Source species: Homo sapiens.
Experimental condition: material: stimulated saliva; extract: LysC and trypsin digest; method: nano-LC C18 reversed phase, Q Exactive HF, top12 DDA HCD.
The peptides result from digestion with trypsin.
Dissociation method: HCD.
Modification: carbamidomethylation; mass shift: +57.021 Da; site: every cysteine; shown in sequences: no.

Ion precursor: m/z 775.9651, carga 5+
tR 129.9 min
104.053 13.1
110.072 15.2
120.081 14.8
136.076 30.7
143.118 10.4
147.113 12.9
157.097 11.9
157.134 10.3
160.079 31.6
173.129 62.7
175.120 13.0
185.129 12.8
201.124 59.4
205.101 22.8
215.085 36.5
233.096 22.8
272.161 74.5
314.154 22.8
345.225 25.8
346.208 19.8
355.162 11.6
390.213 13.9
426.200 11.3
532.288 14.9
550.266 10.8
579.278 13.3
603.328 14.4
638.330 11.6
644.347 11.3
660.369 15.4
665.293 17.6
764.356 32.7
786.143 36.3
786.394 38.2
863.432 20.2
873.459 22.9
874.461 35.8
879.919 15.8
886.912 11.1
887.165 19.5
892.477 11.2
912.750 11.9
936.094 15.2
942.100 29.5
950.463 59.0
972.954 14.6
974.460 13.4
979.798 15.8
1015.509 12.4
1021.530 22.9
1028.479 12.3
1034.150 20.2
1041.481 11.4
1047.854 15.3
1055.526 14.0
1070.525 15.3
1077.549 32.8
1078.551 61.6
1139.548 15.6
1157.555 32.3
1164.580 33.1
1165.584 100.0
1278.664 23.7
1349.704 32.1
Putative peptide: MTVADGTVYIAQQMHFHWGGASSEISGSEHTVDGIR picked at isotope +1
Estimated confidence: moderate
Other possibilities: MTVADGTVYIAQ[Deamidated]QMHFHWGGASSEISGSEHTVDGIR [very weak]; MTVADGTVYIAQQ[Deamidated]MHFHWGGASSEISGSEHTVDGIR [very weak]
Protein's organism: Homo sapiens
Annotated peaks for the leading candidate: immonium M (104.053); immonium H (110.072); immonium F (120.081); immonium Y (136.076); y1 (175.120); a2 (205.101); b2-H2O (215.085); b2 (233.096); TVA internal (272.161); b3-H2O (314.154); y3 (345.225); y7-H2O^2+ (390.213); y11^2+ (579.278); y6 (660.369); y18^2+ (879.919); y26^3+ (942.100); y19^2+ (972.954); y27^3+ (979.798); y28^3+ (1034.150); y20^2+ (1041.481); y10 (1070.525); y11-H2O (1139.548); y11 (1157.555)